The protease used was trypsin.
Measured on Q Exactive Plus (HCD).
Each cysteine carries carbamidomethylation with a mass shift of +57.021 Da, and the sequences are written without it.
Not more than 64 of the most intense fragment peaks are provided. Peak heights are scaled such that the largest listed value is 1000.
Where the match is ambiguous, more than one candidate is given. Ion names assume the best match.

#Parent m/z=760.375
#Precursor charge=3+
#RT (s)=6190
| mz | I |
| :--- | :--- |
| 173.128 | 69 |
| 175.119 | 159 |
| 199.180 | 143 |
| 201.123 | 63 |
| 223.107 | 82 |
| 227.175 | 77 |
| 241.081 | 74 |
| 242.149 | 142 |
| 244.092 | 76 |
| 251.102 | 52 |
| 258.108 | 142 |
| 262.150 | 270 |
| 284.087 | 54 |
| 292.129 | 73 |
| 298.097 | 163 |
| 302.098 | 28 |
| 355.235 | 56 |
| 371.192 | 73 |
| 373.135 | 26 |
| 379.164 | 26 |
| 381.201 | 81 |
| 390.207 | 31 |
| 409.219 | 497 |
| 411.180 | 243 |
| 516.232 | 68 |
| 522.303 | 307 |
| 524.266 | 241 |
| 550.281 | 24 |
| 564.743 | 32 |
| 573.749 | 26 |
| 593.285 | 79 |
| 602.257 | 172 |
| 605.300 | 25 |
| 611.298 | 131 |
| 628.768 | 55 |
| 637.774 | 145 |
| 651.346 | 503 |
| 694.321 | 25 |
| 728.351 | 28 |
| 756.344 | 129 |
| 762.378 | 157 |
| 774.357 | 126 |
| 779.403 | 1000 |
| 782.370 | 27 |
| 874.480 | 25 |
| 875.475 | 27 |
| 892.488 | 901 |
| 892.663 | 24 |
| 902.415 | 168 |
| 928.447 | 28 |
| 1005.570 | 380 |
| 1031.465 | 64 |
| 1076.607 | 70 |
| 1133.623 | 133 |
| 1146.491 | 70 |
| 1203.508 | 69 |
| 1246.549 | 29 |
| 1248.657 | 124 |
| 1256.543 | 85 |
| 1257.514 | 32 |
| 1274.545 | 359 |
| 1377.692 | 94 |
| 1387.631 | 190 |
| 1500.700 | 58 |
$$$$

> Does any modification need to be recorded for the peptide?
No modification to report.

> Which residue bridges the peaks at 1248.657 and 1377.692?
Spacing 129.035 -> glutamate (E), residue mass 129.043.

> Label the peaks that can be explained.
173.128: int IS-CO; 175.119: y1+; 199.180: int LI-CO; 201.123: int IS; 223.107: int SY-CO; 227.175: int LI; 242.149: int LQ; 244.092: int DGA; 251.102: int SY; 258.108: int QE; 262.150: y2+; 284.087: int EDG-H2O; 292.129: int YQ; 298.097: b2+; 302.098: int EDG; 355.235: int LLQ; 371.192: int LQE; 373.135: int QED; 381.201: y6-H2O++; 390.207: y6++; 409.219: y3+; 411.180: b3+; 516.232: b8++; 522.303: y4+; 524.266: b4+; 564.743: b9-H2O++; 573.749: b9++; 593.285: b5-H2O+; 602.257: b10++; 611.298: b5+; 628.768: b11-H2O++; 637.774: b11++; 651.346: y5+; 694.321: b12++; 756.344: b6-H2O+; 762.378: y6-NH3+; 774.357: b6+; 779.403: y6+; 874.480: y7-H2O+; 892.488: y7+; 902.415: b7+; 1005.570: y8+; 1031.465: b8+; 1076.607: y9+; 1133.623: y10+; 1146.491: b9+; 1203.508: b10+; 1246.549: a11+; 1248.657: y11+; 1256.543: b11-H2O+; 1257.514: b11-NH3+; 1274.545: b11+; 1377.692: y12+; 1387.631: b12+; 1500.700: b13+

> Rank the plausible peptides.
CHLISYQEDGALLQELFSR
Certainty: 98%
Lower-ranked matches: none found

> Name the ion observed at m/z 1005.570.
The peak at m/z 1005.570 belongs to y8+, i.e. the last 8 residues (LLQELFSR), charge 1+.